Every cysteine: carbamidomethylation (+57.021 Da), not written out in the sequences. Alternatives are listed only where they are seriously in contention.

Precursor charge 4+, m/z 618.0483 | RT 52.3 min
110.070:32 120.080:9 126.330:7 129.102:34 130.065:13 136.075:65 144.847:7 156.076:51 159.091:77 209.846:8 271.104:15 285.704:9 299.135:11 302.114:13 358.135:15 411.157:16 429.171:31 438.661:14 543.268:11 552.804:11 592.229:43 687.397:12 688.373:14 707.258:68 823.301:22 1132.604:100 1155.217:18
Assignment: KEKHYYIGIIETTWDYASDH (high)
Modifications: none; Chemical formula: C114H161N27O35; Monoisotopic mass: 2468.1648 Da; Share of listed intensity explained: 73%; From protein: Ceruloplasmin (CP, P00450); Position in protein: 20-39; Observed mass: 2468.164 Da; Residues the ladder does not order: K1-I9, I10-W14
Fragment annotation:
110.070 32 immonium H
120.080 9 ?
126.330 7 ?
129.102 34 ?
130.065 13 ?
136.075 65 immonium Y
144.847 7 ?
156.076 51 y1
159.091 77 immonium W
209.846 8 ?
271.104 15 y2
285.704 9 ?
299.135 11 ?
302.114 13 int WD
358.135 15 y3
411.157 16 y4-H2O
429.171 31 y4
438.661 14 ?
543.268 11 ?
552.804 11 ?
592.229 43 y5
687.397 12 ?
688.373 14 ?
707.258 68 y6
823.301 22 ?
1132.604 100 b9
1155.217 18 ?

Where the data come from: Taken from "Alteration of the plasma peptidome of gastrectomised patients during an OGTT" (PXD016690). The sample under study is from Homo sapiens. Recorded for this sample: material: blood plasma; extract: acetonitrile precipitation and HLB solid-phase extraction (peptides). Digestion: none; peptides measured without protease treatment. Source instrument: Q Exactive.